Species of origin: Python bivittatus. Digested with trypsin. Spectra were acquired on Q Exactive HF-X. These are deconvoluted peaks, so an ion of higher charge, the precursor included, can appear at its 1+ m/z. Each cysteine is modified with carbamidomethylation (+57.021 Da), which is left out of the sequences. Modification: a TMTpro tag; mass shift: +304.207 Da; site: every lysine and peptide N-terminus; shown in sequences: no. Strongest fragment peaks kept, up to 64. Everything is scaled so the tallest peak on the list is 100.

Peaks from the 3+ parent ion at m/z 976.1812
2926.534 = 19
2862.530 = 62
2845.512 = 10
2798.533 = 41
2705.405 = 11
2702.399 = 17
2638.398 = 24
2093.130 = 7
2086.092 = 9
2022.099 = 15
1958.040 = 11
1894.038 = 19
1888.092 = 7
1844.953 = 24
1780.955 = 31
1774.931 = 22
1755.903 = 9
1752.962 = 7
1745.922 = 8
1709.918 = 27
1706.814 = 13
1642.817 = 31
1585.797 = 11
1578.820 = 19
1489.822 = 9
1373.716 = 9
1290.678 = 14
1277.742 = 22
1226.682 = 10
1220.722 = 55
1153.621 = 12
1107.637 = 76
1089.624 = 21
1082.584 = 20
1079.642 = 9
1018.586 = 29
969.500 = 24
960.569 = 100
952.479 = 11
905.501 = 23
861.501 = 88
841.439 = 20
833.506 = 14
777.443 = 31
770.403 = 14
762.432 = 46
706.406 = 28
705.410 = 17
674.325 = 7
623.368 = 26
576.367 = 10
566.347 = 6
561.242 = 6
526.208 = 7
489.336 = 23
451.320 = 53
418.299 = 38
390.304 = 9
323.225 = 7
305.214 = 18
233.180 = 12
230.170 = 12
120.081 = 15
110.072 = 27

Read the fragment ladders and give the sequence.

The neutral mass of the precursor (m/z 976.1812, 3+) is 2925.522 Da.

Reading the y ions from the C-terminus, with water plus a proton (19.018) as the start:
y1 451.320: +432.302 = K(+304.21)
y2 566.347: +115.027 = D
y3 623.368: +57.021 = G
y4 770.403: +147.035 = M(+15.99)
y5 841.439: +71.036 = A
y6 969.500: +128.061 = Q
y7 1082.584: +113.084 = L/I
y8 1153.621: +71.037 = A
y9 1290.678: +137.057 = H
y 1706.814: +416.136 = unidentified residues
The gap from the last y ion to the whole peptide (MH+) is 1219.72, which corresponds to unidentified residues

Starting from a proton (1.007), the b series reads from the N-terminus:
b1 418.299: +417.292 = L/I with the terminal +304.21
b2 489.336: +71.037 = A
b3 576.367: +87.031 = S
b4 705.410: +129.043 = E
b5 762.432: +57.022 = G
b6 861.501: +99.069 = V
b7 960.569: +99.068 = V
b8 1107.637: +147.068 = F
b9 1220.722: +113.085 = L/I
b10 1277.742: +57.020 = G
b12 1489.822: +212.080 = a gap, perhaps D + P
b 1844.953: +355.131 = unidentified residues
b 1958.040: +113.087 = L/I
b 2086.092: +128.052 = Q

From b 1489.822, y 1290.678 and the neutral mass: 147.04 = M(+15.99)

So far the sequence reads LASEGVVFLG[212.080]M[+15.9949]HALQAM[+15.9949]GDK, with masses in place of the unread parts. I and L are not distinguished.

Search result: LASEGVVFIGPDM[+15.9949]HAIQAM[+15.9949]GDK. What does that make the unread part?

Gap 212.080 -> PD (212.080)
The peptide's calculated mass is 2925.523 Da.

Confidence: high, 99%
Ion assignments:
110.07	imm. H
120.08	imm. F
305.21	cleaved tag
390.30	a1
418.30	b1
451.32	y1
489.34	b2
566.35	y2
576.37	b3
623.37	y3
705.41	b4
706.41	y4-CH4SO
762.43	b5
770.40	y4
777.44	y5-CH4SO
833.51	a6
841.44	y5
861.50	b6
905.50	y6-CH4SO
952.48	y6-NH3
960.57	b7
969.50	y6
1018.59	y7-CH4SO
1079.64	a8
1082.58	y7
1089.62	b8-H2O
1107.64	b8
1153.62	y8
1220.72	b9
1226.68	y9-CH4SO
1277.74	b10
1290.68	y9
1373.72	y10-CH4SO
1489.82	b12
1585.80	y12-CH4SO
1642.82	y13-CH4SO
1706.81	y13
1709.92	b14-CH4SO
1755.90	b14-H2O
1780.96	b15-CH4SO
1844.95	b15
1894.04	b16-CH4SO
1958.04	b16
2022.10	b17-CH4SO
2086.09	b17
2093.13	b18-CH4SO
2926.53	p